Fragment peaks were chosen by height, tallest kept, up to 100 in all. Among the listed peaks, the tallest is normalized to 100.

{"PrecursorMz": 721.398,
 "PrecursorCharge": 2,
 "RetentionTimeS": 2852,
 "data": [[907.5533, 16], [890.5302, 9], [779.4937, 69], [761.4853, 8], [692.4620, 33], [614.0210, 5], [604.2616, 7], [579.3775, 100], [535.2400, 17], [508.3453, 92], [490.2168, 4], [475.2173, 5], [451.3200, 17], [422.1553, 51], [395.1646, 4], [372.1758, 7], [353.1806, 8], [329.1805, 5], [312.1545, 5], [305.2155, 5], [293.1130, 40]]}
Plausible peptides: {"YEELQSLAGK(+304.21)": "99%"}
Mods: a TMTpro tag on K10 | Monoisotopic mass: 1440.7785 Da | Cleavages seen: 8 of 9 | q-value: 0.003 | Source protein: Keratin, type II cytoskeletal 8 (KRT8, P05787) | Organism: Homo sapiens | Precursor neutral mass: 1440.781 Da | Residues whose order the peaks leave open: Y1-E2
Matched peaks: y1 = 451.3200, y2 = 508.3453, y3 = 579.3775, y4 = 692.4620, y5 = 779.4937, y6 = 907.5533, b2 = 293.1130, b3 = 422.1553, b4 = 535.2400, y5-H2O = 761.4853, y6-NH3 = 890.5302, int LQS = 329.1805, int EEL = 372.1758, tag ion = 305.2155

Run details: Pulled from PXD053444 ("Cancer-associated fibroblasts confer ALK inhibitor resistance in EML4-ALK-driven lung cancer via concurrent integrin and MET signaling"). The sample was prepared from Homo sapiens. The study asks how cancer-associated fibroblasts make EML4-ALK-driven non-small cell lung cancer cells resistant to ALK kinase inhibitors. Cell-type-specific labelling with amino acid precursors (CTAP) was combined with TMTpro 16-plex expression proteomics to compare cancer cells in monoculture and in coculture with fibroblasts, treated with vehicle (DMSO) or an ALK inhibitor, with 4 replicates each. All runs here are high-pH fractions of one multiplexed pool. Recorded for this sample: run type: fraction series; extract: whole proteome (no phospho-enrichment); tmt channels: vehicle (DMSO) or ALK inhibitor (AL1), monoculture or coculture with fibroblasts, 4 replicates each; fraction: 08. Digestion: trypsin. Instrument used: Q Exactive.